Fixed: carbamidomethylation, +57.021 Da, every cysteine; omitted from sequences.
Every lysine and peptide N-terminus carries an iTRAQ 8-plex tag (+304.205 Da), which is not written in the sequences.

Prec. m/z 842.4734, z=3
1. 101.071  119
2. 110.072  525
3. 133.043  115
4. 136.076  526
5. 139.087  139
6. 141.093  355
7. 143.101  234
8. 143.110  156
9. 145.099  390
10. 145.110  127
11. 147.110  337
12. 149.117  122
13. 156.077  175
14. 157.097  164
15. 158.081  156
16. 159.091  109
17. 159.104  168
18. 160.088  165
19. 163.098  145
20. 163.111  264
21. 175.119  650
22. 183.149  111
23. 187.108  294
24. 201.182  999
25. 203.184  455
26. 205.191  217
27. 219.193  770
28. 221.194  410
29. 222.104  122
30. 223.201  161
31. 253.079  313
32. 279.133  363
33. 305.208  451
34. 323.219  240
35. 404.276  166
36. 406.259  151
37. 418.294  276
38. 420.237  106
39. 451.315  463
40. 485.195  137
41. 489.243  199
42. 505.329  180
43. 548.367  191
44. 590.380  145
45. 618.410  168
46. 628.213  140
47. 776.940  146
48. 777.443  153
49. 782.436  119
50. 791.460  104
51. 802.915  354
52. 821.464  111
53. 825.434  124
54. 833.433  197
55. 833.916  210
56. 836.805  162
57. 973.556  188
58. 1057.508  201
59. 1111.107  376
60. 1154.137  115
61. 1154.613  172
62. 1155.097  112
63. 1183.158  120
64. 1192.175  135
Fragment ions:
101.071  Q immonium
136.076  Y immonium
279.133  y2
406.259  b1
505.329  b2
590.380  b5²⁺
618.410  b3
776.940  b8²⁺
777.443  b8²⁺ M+1
836.805  p-NH3³⁺
973.556  y8
Plausible peptides:
1. TVIKEEEDISQRPLPY, 0.50
2. something unlisted, 0.50
Precursor neutral mass: 2524.398 Da

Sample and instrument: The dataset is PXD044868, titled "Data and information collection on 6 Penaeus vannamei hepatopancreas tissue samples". This one is from Penaeus vannamei. The sample: material: hepatopancreas; treatment: white spot syndrome virus infection; time: 12 h post infection. The digesting enzyme was trypsin. These spectra were measured on Q Exactive HF.